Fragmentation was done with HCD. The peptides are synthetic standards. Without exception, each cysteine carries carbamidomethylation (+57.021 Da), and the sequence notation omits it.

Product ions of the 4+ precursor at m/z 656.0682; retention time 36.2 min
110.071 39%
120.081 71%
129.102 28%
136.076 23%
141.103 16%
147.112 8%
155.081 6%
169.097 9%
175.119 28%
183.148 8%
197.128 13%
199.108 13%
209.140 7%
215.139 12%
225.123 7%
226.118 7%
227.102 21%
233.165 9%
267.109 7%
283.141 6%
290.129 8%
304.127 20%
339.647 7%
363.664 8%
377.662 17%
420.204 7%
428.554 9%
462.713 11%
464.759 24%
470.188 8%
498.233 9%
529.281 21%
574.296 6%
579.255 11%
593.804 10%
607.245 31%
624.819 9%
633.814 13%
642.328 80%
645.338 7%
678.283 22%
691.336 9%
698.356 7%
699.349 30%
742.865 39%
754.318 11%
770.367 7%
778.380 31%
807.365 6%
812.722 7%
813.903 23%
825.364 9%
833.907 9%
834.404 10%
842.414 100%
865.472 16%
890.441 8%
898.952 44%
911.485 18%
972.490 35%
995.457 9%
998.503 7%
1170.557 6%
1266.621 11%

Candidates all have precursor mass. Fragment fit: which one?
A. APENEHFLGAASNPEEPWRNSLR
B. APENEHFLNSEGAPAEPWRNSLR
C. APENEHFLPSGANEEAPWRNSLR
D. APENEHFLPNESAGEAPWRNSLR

The answer is APENEHFLGAASNPEEPWRNSLR, option A. Matched fragment ions of the b and y series: 18 for A, 10 for B, 9 for C and 9 for D.

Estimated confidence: high
Peak annotations: y1 at 175.119 | y7 2+ at 464.759 | y8 2+ at 529.281 | y9 2+ at 593.804 | y10 2+ at 642.328 | y10 3+ at 428.554 | y11 2+ at 699.349 | y12 2+ at 742.865 | y13 2+ at 778.380 | y14 2+ at 813.903 | y15 2+ at 842.414 | y16 2+ at 898.952 | y17 2+ at 972.490 | b2 at 169.097 | b6 at 678.283 | b6 2+ at 339.647 | b9 at 995.457 | b9 2+ at 498.233 | y7-NH3 at 911.485 | y10-NH3 at 1266.621 | y10-NH3 2+ at 633.814 | y15-NH3 2+ at 833.907 | y16-NH3 2+ at 890.441 | a2 at 141.103 | PE-CO internal at 199.108 | PE internal at 227.102 | EH internal at 267.109 | PENE internal at 470.188 | PENEH internal at 607.245 | PENEHF internal at 754.318 | imm. H at 110.071 | imm. F at 120.081 | y15-NH3 2+ isotope at 834.404